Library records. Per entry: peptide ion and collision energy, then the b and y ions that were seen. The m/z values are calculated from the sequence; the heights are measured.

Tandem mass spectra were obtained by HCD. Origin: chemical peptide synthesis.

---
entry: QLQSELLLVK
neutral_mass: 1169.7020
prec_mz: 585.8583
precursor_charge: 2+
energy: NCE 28
mass: [147.113, 242.150, 246.181, 359.265, 370.208, 465.287, 472.349, 521.829, 585.433, 699.367, 714.476, 801.508, 812.451, 925.535, 929.567, 1042.651]
RelativeIntensity: [400, 360, 380, 360, 100, 130, 250, 30, 360, 20, 230, 1000, 30, 10, 670, 70]
ion: ["y1", "b2", "y2", "y3", "b3", "y8++", "y4", "y9++", "y5", "b6", "y6", "y7", "b7", "b8", "y8", "y9"]

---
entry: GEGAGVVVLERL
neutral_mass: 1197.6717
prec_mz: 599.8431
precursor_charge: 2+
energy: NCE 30
mass: [187.071, 244.093, 288.203, 315.130, 372.151, 417.246, 471.220, 530.330, 534.296, 570.288, 629.398, 728.466, 827.535, 884.556, 955.594, 1012.615]
RelativeIntensity: [150, 300, 80, 100, 50, 110, 100, 230, 20, 50, 510, 1000, 160, 560, 70, 150]
ion: ["b2", "b3", "y2", "b4", "b5", "y3", "b6", "y4", "b11++", "b7", "y5", "y6", "y7", "y8", "y9", "y10"]

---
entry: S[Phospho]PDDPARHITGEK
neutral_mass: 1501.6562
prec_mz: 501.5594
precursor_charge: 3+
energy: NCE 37
mass: [147.113, 276.155, 333.177, 434.225, 456.257, 504.783, 547.309, 562.296, 619.810, 668.336, 684.367, 840.469, 911.506, 1008.559]
RelativeIntensity: [230, 50, 170, 240, 30, 1000, 60, 230, 160, 110, 50, 20, 40, 70]
ion: ["y1", "y2", "y3", "y4", "y8++", "y9++", "y5", "y10++", "y11++", "y12++", "y6", "y7", "y8", "y9"]